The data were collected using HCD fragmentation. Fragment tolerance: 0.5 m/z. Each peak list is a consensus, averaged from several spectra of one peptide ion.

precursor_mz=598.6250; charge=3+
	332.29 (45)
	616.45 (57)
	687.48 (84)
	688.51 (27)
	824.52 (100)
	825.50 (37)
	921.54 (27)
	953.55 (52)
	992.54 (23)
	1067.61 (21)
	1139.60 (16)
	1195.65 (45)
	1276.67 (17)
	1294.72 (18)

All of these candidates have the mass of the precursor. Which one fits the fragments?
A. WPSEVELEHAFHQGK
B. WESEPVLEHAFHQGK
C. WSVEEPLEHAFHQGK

A; WPSEVELEHAFHQGK.

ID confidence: confident
Fragment annotation: 332.29 (y3), 616.45 (y5), 687.48 (y6), 953.55 (y8), 1195.65 (y10), 1294.72 (y11), 1276.67 (y11-18), 824.52 (y7 or b14^2), 688.51 (y6+i)